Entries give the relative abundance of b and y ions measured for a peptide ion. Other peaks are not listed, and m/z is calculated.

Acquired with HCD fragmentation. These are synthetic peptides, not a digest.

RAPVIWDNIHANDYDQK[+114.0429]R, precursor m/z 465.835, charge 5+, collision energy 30
(163.103 1) b3^2
(175.119 8) y1
(228.146 36) b2
(325.198 5) b3
(412.206 2) y5^2
(417.257 7) y2
(424.267 100) b4
(534.913 1) y12^3
(537.351 20) b5
(545.315 17) y3
(596.940 1) y13^3
(630.789 14) y9^2
(660.342 18) y4
(687.331 4) y10^2
(744.353 5) y11^2
(801.866 16) y12^2
(823.406 5) y5
(894.906 5) y13^2
(938.433 4) y6
(1052.476 5) y7
(1123.513 7) y8
(1260.572 3) y9

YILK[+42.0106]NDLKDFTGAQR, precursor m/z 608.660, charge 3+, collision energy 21
(266.646 1) y5^2
(277.155 18) b2
(374.215 1) y3
(390.239 2) b3
(431.236 8) y4
(461.741 4) y8^2
(518.283 8) y9^2
(532.284 8) y5
(560.344 2) b4
(573.314 5) b9^2
(575.796 2) y10^2
(632.818 11) y11^2
(646.848 1) b10^2
(679.352 2) y6
(697.372 3) b11^2
(717.870 17) y12^2
(774.412 100) y13^2
(789.414 3) b6
(794.379 4) y7
(830.954 7) y14^2
(1145.620 1) b9

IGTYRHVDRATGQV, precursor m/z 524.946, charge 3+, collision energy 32
(118.086 15) y1
(171.113 7) b2
(364.696 3) b6^2
(414.230 1) b7^2
(549.794 2) b9^2
(569.807 1) y10^2
(591.325 2) b5
(631.352 4) y6
(635.836 3) b11^2
(651.339 5) y11^2
(664.347 18) b12^2
(701.863 22) y12^2
(728.384 55) b6
(730.374 100) y13^2
(746.379 4) y7
(845.448 2) y8
(942.479 1) b8

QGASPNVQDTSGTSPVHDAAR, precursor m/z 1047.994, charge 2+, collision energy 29
(175.119 19) y1
(246.156 7) y2
(257.124 15) b3
(317.193 33) y3
(344.156 11) b4
(432.220 22) y4
(555.252 11) b6
(569.279 33) y5
(654.321 11) b7
(765.400 52) y7
(852.432 30) y8
(876.419 100) y17^2
(897.406 11) b9
(919.935 30) y18^2
(953.480 11) y9
(955.454 15) y19^2
(983.964 4) y20^2
(1010.501 33) y10
(1097.533 33) y11
(1198.581 56) y12
(1313.608 41) y13
(1441.667 59) y14
(1540.735 15) y15
(1751.831 15) y17

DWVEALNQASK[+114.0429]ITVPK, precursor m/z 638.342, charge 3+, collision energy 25
(147.113 1) y1
(244.166 43) y2
(302.114 80) b2
(343.234 5) y3
(401.182 16) b3
(443.771 4) y7^2
(444.282 8) y4
(479.290 2) y8^2
(530.225 4) b4
(543.319 2) y9^2
(557.366 4) y5
(600.341 17) y10^2
(601.262 3) b5
(656.883 15) y11^2
(692.401 27) y12^2
(756.923 72) y13^2
(799.504 3) y6
(806.457 100) y14^2
(835.431 1) b14^2
(886.536 12) y7
(957.573 10) y8
(1085.631 4) y9
(1199.674 5) y10

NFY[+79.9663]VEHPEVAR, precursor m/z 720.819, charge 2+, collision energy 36
(175.119 24) y1
(246.156 7) y2
(262.119 29) b2
(345.224 12) y3
(354.693 9) y6^2
(474.267 3) y4
(505.148 23) b3
(571.320 100) y5
(590.263 11) y9^2
(604.217 8) b4
(663.798 3) y10^2
(708.379 45) y6
(733.259 3) b5
(837.421 33) y7
(936.490 28) y8
(1179.519 19) y9

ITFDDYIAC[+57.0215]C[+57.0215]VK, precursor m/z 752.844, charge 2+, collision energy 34
(147.113 8) y1
(215.139 32) b2
(246.181 6) y2
(406.212 33) y3
(477.234 2) b4
(566.242 52) y4
(592.261 3) b5
(637.280 100) y5
(750.364 47) y6
(755.325 4) b6
(913.427 33) y7
(1028.454 30) y8
(1143.481 43) y9
(1290.549 35) y10
(1391.597 12) y11